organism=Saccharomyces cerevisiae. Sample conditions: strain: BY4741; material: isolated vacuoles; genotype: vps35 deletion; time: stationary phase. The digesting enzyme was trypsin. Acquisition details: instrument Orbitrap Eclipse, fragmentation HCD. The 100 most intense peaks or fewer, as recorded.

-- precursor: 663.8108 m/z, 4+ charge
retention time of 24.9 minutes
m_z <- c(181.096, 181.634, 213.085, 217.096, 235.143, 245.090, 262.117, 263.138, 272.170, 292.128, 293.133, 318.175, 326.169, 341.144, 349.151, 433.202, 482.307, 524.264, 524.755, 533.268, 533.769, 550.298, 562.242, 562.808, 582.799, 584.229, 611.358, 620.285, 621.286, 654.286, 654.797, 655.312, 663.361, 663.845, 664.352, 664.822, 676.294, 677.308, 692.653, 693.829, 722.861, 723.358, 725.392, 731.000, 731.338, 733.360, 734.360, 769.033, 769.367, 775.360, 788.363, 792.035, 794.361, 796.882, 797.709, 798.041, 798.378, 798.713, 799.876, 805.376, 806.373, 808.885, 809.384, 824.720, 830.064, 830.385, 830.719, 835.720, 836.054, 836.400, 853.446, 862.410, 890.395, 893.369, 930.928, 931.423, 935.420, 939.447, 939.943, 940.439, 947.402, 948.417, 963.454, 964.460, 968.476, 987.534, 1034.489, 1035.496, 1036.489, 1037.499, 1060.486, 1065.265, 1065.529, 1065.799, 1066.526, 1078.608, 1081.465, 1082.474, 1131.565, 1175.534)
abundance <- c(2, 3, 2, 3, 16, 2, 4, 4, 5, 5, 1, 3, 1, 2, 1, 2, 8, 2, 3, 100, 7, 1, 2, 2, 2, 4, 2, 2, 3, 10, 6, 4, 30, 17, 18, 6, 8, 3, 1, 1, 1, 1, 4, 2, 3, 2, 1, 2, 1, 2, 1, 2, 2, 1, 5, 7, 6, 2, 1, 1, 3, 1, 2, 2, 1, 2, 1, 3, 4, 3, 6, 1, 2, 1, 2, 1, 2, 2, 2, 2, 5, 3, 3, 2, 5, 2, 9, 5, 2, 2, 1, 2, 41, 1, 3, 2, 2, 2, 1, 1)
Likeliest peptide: FNSIDSHNHSKPLDIGDVNEDGNK
Reliability: strong
Alternative assignments: -
Bond coverage: 14 of 23; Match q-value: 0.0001; Protein: Calcium-transporting ATPase 2 (PMC1, P38929); Organism: Saccharomyces cerevisiae; Neutral mass: 2651.214 Da; Order taken from the database: S6-L13, G22-K24
Identified fragments: 245.090: b2-NH3+, 262.117: b2+, 318.175: y3+, 349.151: b3+, 433.202: y4+, 562.242: y5+, 676.294: y6+, 692.653: y19+++, 731.000: y20+++, 731.338: y20+++ isotope, 775.360: y7+, 788.363: b14-NH3++, 796.882: b14++, 797.709: y22+++, 798.041: y22+++ isotope, 798.378: y22+++ 2nd isotope, 798.713: y22+++ 3rd isotope, 835.720: y23+++, 836.054: y23+++ isotope, 890.395: y8+, 930.928: b17-NH3++, 931.423: b17-NH3++ isotope, 939.447: b17++, 939.943: b17++ isotope, 940.439: b17++ 2nd isotope, 947.402: y9+, 1037.499: b19-NH3++, 1060.486: y10+, 1175.534: y11+